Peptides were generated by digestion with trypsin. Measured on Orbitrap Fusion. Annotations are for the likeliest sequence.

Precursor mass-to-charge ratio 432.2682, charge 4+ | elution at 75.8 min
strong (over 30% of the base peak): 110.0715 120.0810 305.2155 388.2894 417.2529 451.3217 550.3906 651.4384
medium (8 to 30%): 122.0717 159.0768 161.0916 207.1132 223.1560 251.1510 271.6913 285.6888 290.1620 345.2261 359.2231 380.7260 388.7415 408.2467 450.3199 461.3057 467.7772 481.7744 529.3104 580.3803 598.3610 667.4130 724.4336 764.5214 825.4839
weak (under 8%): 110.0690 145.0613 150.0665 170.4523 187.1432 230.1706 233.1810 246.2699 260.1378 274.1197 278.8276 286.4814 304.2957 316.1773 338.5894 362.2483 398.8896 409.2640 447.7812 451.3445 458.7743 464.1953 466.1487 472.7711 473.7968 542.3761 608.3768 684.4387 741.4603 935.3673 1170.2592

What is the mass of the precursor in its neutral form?
Result 1725.044 Da; calc: (m/z − 1.00728) × 4.

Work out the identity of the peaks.
451.3217 (y(1) +K(tmtpro)), 550.3906 (y(2) +V), 651.4384 (y(3) +T), 764.5214 (y(4) +L), 159.0768 (b(2) +TG), 825.4839 (b(5) +SFK(tmtpro)), 481.7744 (b(6)^2+ +H), 472.7711 (b(6)-H2O^2+), 529.3104 (b(7)-H2O^2+), 667.4130 (internal SFK(tmtpro)), 724.4336 (internal GSFK(tmtpro)), 110.0715 (Imm-H), 120.0810 (Imm-F), 305.2155 (tag ion)

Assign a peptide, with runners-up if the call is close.
TGSFK(tmtpro)HLTVK(tmtpro)
Confidence: very high, 99%
Lower-ranked matches: -

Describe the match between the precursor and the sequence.
Since the calculated m/z is 432.2681, the error works out to +0.1 ppm.

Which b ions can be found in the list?
b2, b5 and b6.

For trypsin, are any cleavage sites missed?
Yes, 1: after K5.